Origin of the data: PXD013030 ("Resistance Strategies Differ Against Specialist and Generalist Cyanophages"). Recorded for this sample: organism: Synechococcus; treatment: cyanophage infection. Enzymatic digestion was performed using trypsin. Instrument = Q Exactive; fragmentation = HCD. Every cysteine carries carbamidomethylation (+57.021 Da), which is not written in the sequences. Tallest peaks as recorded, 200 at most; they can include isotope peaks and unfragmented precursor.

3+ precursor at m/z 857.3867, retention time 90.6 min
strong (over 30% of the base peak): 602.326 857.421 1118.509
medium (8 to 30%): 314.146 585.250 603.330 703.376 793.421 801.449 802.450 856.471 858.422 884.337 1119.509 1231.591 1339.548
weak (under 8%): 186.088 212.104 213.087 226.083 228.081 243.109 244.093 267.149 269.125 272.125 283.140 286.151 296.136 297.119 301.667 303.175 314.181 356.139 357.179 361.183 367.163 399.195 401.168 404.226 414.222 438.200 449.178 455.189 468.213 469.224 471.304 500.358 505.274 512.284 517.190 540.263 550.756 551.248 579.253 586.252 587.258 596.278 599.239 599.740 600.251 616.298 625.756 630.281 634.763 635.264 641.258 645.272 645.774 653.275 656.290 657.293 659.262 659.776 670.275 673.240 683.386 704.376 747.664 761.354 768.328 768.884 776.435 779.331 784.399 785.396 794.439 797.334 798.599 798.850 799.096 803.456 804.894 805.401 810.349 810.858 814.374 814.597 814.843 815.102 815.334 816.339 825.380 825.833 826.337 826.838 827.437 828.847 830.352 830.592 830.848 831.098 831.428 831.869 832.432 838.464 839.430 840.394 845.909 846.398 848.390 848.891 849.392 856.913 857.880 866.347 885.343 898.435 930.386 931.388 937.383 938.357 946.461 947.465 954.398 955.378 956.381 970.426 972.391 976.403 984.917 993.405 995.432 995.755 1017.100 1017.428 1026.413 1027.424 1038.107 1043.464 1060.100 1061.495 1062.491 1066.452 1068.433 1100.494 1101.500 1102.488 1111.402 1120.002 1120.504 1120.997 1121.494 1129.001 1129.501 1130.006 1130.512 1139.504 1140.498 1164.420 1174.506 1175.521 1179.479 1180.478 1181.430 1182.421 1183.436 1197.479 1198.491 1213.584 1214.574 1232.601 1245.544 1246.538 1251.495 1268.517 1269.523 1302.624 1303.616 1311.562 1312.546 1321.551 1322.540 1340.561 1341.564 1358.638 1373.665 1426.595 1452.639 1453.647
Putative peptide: GQGAPGQGDGEGGEAALGDDQTPTTQR (0.99)
PTMs: none | Chemical formula: C101H160N34O45 | Calculated monoisotopic mass: 2569.1277 Da | Bond coverage: 19 of 26 | Measured neutral mass: 2569.138 Da | Order not fixed by the main ion series: G1-Q2, P5-Q7, G8-D9, G10-E11, Q26-R27
Annotation: 303.175 = y2, 404.226 = y3, 505.274 = y4, 602.326 = y5, 301.667 = y5++, 703.376 = y6, 831.428 = y7, 946.461 = y8, 1061.495 = y9, 1118.509 = y10, 1231.591 = y11, 616.298 = y11++, 1302.624 = y12, 1373.665 = y13, 1129.001 = y23++, 186.088 = b2, 243.109 = b3, 314.146 = b4, 596.278 = b7, 768.328 = b9, 954.398 = b11, 1068.433 = b13, 1197.479 = b14, 1268.517 = b15, 1339.548 = b16, 1452.639 = b17, 286.151 = y2-NH3, 1100.494 = y10-H2O, 550.756 = y10-H2O++, 551.248 = y10-NH3++, 1213.584 = y11-H2O, 226.083 = b3-NH3, 296.136 = b4-H2O, 297.119 = b4-NH3, 579.253 = b7-NH3, 993.405 = b12-H2O, 1251.495 = b15-NH3, 1321.551 = b16-H2O, 1311.562 = a16, 244.093 = internal DQ, 272.125 = internal EAA, 283.140 = internal PGQ, 357.179 = internal ALGD, 401.168 = internal LGDD, 455.189 = internal PGQGD, 603.330 = y5 13C, 704.376 = y6 13C, 832.432 = y7 13C, 947.465 = y8 13C, 1062.491 = y9 13C, 1101.500 = y10-H2O 13C, 1119.509 = y10 13C, 1120.504 = y10 13C2, 1129.501 = y23++ 13C, 1130.006 = y23++ 13C2, 1130.512 = y23++ 13C3, 1198.491 = b14 13C, 1232.601 = y11 13C, 1269.523 = b15 13C, 1303.616 = y12 13C, 1340.561 = b16 13C, 1341.564 = b16 13C2, 1453.647 = b17 13C